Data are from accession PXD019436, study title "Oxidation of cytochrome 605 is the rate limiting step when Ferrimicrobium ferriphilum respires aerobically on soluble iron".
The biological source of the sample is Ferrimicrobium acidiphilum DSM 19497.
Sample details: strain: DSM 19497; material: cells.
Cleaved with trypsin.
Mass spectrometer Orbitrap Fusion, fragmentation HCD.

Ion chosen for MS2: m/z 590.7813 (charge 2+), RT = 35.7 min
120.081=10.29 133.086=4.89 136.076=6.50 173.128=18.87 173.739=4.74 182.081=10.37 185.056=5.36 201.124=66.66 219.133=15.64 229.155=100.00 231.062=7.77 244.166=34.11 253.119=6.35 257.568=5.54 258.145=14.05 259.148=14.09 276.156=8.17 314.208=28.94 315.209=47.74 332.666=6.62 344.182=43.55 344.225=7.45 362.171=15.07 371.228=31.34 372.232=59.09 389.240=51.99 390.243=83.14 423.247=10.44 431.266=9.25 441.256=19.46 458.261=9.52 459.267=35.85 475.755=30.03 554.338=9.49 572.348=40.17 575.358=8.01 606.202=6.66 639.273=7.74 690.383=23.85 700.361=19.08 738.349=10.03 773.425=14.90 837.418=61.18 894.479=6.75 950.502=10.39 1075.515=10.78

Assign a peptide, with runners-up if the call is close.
{"DDIM(+15.99)DIFAPK": 0.99}

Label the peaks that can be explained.
y2 +PK: 244.166
y5 +IFA: 575.358
y6 +D: 690.383
y7 +M(+15.99): 837.418
y8 +I: 950.502
y8 2+: 475.755
b2 +DD: 231.062
y7-CH4SO: 773.425
F immonium: 120.081

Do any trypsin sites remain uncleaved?
There are none.

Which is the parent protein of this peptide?
Heptaprenyl diphosphate synthase component 2 (hepT, A0A0D8FXI8), residues 209 to 218.

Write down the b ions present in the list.
b2.

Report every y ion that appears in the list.
y2, y5, y6, y7 and y8.